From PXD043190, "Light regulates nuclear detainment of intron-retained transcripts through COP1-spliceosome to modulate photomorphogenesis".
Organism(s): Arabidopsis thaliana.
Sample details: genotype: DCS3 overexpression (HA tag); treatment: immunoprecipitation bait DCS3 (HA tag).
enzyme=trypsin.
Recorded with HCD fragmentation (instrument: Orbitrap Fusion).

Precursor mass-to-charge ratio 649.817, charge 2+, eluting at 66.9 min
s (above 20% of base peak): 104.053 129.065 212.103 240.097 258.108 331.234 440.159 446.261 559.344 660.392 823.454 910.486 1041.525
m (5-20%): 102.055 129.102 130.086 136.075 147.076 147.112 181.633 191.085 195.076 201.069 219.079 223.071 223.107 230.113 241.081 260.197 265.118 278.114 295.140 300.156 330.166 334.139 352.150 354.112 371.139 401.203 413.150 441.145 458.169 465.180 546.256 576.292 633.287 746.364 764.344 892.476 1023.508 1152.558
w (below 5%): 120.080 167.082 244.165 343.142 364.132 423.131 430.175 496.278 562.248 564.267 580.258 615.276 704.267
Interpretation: EQMSYTIDALK
Est. probability: 0.99
Chemical formula: C56H91N13O20S; Matched intensity: 76%; Backbone bonds with an ion: 9 of 10; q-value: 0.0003; Order not fixed by the main ion series: E1-Q2
Ions assigned:
147.112,y1
260.197,y2
331.234,y3
446.261,y4
559.344,y5
660.392,y6
823.454,y7
910.486,y8
1041.525,y9
258.108,b2
129.102,y1-18
130.086,y1-17
892.476,y8-18
1023.508,y9-18
1152.558,y10-17
576.292,y10-18^2
240.097,b2-18
241.081,b2-17
371.139,b3-18
458.169,b4-18
102.055,a1
230.113,a2
191.085,internal MS-28
201.069,internal MS-18
219.079,internal MS
265.118,internal YT
300.156,internal IDA
330.166,internal TID
334.139,internal SYT-18
352.150,internal SYT
401.203,internal TIDA
104.053,immonium M
136.075,immonium Y